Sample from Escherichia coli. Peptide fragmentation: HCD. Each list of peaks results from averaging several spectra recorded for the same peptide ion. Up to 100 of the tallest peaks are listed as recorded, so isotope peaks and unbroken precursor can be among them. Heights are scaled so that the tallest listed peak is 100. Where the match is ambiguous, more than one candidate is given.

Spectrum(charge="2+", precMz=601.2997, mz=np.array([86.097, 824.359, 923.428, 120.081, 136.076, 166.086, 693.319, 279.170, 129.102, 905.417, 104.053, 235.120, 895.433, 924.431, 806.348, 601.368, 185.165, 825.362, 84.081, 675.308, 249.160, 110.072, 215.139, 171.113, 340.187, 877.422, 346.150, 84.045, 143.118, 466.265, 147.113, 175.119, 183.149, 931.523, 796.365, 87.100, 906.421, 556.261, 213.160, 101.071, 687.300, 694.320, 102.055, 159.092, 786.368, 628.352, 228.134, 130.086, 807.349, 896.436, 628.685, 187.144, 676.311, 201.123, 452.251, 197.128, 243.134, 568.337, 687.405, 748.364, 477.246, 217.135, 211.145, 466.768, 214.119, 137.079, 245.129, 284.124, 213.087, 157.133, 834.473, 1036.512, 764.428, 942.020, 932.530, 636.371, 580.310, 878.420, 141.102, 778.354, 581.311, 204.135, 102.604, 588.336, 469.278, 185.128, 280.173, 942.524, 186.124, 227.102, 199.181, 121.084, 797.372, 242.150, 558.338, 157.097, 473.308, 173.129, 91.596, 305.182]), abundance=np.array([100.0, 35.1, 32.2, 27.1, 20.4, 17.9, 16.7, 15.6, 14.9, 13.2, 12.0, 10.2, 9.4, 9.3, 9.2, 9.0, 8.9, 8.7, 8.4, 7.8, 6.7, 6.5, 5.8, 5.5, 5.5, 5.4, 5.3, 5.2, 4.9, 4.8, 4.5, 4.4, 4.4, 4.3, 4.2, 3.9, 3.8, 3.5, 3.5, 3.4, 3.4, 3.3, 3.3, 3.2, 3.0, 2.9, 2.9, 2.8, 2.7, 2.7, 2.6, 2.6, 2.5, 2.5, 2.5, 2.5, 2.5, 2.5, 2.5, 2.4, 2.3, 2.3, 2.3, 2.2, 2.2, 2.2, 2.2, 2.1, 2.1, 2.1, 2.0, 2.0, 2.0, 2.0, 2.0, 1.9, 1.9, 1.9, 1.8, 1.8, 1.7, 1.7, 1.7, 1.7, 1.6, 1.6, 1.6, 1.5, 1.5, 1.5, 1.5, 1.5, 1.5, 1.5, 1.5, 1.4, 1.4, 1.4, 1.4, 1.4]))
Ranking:
- HPELTDMVIF (very high, 99%)
Formula: C55H84N12O16S | Theoretical neutral mass: 1200.5849 Da | Share of listed intensity explained: 68% | Cleavages seen: 6 of 9 | Residues whose order the peaks leave open: H1-P2, E3-L4, T5-D6
Peak assignments: y1+ 166.086, y2+ 279.170, b2+ 235.120, b4+ 477.246, b6+ 693.319, b7+ 824.359, b8+ 923.428, b9+ 1036.512, b3-H2O+ 346.150, b6-H2O+ 675.308, b7-H2O+ 806.348, b8-H2O+ 905.417, a7+ 796.365, a8+ 895.433, VI-CO internal 185.165, LT-CO internal 187.144, LT-H2O internal 197.128, VI internal 213.160, LT internal 215.139, PE internal 227.102, EL internal 243.134, PEL internal 340.187, PELTD internal 556.261, PELTDM internal 687.300, immonium E-H2O 84.045, immonium L/I 86.097, immonium E 102.055, immonium M 104.053, immonium H 110.072, immonium F 120.081, immonium L/I iso1 87.100, immonium F iso1 121.084, y2+ iso1 280.173, b6-H2O+ iso1 676.311, b6+ iso1 694.320, a7+ iso1 797.372, b7-H2O+ iso1 807.349, b7+ iso1 825.362, a8+ iso1 896.436, b8-H2O+ iso1 906.421, b8+ iso1 924.431